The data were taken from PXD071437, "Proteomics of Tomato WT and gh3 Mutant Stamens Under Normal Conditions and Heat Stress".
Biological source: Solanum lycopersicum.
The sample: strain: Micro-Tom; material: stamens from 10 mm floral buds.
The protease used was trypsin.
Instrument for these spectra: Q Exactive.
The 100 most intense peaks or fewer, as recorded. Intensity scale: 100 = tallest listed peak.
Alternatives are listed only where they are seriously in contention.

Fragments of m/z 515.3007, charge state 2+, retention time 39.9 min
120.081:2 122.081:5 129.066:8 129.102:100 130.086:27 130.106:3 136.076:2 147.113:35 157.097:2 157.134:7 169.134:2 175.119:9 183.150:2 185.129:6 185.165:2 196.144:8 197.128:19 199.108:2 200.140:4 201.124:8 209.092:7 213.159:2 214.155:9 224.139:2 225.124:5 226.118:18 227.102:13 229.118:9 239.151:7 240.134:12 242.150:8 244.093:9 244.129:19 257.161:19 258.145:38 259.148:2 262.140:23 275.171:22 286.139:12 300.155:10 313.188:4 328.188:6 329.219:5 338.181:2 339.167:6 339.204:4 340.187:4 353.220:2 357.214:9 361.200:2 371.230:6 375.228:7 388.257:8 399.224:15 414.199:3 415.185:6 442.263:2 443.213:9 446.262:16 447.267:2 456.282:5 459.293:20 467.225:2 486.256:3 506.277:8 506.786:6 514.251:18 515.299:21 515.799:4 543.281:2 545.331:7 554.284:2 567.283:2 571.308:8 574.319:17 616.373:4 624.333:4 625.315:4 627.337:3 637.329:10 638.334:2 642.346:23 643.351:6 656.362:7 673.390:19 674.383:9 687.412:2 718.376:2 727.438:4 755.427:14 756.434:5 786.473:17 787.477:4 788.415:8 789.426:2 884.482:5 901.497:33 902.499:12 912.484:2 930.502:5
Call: KDIVDAIQK (prob. 99%)
Calculated mass: 1028.5866 Da | Taxon: Solanum lycopersicum
Fragment assignments:
129.10	y1-H2O
130.09	y1-NH3
130.11	y1-H2O isotope
147.11	y1
157.13	int(AI-CO)
185.13	int(AI)
185.17	int(IV-CO)
201.12	int(DI-CO)
213.16	int(IV)
214.16	int(IQ-CO)
226.12	b2-H2O
227.10	b2-NH3
229.12	int(DI)
242.15	int(IQ)
244.13	b2
257.16	y2-H2O
258.15	y2-NH3
259.15	y2-NH3 isotope
275.17	y2
286.14	int(VDA)
300.16	int(DAI)
313.19	int(AIQ)
328.19	int(DIV)
329.22	a3
339.20	b3-H2O
340.19	b3-NH3
357.21	b3
371.23	y3-NH3
388.26	y3
399.22	int(IVDA)
442.26	y4-NH3
443.21	int(DIVD)
456.28	b4
459.29	y4
506.79	precursor-NH3^2+
515.30	precursor^2+
515.80	precursor^2+ isotope
554.28	b5-NH3
571.31	b5
574.32	y5
624.33	b6-H2O
625.32	b6-NH3
642.35	b6
643.35	b6 isotope
656.36	y6-NH3
673.39	y6
727.44	a7
755.43	b7
756.43	b7 isotope
786.47	y7
787.48	y7 isotope
884.48	y8-NH3
901.50	y8
902.50	y8 isotope